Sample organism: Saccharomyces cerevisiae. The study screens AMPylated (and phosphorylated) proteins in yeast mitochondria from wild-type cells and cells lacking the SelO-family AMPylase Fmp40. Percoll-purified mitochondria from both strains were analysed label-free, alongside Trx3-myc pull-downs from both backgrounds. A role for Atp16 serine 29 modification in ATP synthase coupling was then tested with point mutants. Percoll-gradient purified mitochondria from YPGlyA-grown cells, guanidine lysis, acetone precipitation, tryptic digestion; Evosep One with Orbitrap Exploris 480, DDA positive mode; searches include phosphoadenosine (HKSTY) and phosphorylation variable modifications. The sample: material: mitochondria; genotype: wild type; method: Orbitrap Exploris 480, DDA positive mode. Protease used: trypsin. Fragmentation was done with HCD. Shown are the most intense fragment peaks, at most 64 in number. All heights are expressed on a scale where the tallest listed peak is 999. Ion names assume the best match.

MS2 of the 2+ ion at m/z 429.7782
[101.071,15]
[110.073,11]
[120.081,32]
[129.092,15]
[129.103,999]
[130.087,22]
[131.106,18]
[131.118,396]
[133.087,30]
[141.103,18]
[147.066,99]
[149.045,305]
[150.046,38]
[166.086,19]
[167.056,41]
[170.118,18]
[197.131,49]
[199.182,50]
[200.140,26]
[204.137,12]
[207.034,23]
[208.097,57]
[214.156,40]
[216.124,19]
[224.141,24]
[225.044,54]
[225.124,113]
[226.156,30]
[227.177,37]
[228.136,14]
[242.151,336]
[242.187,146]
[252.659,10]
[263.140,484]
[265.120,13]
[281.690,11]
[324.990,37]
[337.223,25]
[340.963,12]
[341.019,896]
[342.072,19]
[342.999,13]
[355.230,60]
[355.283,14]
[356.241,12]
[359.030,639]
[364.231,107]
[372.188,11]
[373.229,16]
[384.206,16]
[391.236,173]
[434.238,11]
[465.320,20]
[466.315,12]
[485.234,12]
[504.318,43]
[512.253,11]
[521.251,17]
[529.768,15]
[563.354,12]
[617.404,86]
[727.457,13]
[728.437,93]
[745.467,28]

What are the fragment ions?
y1 +F	166.086
y2 +P	263.140
y3 +K	391.236
y4 +L	504.318
y4(2+)	252.659
y5 +L	617.404
y6 +Q	745.467
y6(2+)	373.229
b2 +LQ	242.151
b3 +L	355.230
y6-17	728.437
b2-18	224.141
b2-17	225.124
b3-18	337.223
a2	214.156
immonium Q	101.071
immonium F	120.081

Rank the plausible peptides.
{"LQLLKPF": 0.99}

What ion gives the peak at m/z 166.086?
Assignment for m/z 166.086: y1, i.e. the last residue (F), charge 1+.

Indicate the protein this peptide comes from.
Aconitate hydratase, mitochondrial (ACO1, P19414), residues 562 to 568.

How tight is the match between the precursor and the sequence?
Calculated m/z 429.7760 implies an error of +5.1 ppm.